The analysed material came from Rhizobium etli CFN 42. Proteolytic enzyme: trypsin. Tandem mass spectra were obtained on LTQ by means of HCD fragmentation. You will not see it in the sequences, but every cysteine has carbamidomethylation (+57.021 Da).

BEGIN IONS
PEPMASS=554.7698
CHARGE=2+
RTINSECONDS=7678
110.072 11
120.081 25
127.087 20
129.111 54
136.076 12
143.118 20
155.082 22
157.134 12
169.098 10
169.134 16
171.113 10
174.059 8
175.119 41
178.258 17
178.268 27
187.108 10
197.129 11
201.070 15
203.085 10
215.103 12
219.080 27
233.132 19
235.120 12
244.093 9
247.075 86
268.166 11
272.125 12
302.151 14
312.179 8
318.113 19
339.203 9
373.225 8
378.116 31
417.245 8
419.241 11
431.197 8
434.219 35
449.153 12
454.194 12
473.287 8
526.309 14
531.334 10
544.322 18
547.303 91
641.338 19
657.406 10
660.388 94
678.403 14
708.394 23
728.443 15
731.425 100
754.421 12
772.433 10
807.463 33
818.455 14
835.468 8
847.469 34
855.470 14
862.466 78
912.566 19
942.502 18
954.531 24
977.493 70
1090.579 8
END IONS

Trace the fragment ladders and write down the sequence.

The precursor, m/z 554.7698 with charge state 2+, has neutral mass 1107.525 Da.

Beginning at water plus a proton (19.018), read the y ions from the C-terminus:
y1 175.119: +156.101 = R
y3 434.219: +259.100 = a gap (could be C(+57.02) + V, or M + Q, in either order)
y4 547.303: +113.084 = L/I
y5 660.388: +113.085 = L/I
y6 731.425: +71.037 = A
y7 862.466: +131.041 = M
y8 977.493: +115.027 = D
What is left from the last y ion to MH+: 131.04 = M

b series | from N-terminus | start H+ (1.007):
b2 247.075: +246.068 = a gap (could be D + M, in either order)
b3 378.116: +131.041 = M
b4 449.153: +71.037 = A

Result: MDMALL<gap 259.100>R, incomplete where a mass is shown. L stands for leucine or isoleucine, which have the same mass.

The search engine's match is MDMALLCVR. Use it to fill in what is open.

The gap of 259.100 is C[Carbamidomethyl]V, calculated 259.099.
Calculated mass 1107.524 Da; observed 1107.525 Da.

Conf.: 99%
Peak labels:
mz,ion
175.119,y1
434.219,y3
547.303,y4
660.388,y5
731.425,y6
862.466,y7
977.493,y8
247.075,b2
378.116,b3
449.153,b4
219.080,a2
203.085,MA internal
318.113,DMA internal
431.197,DMAL internal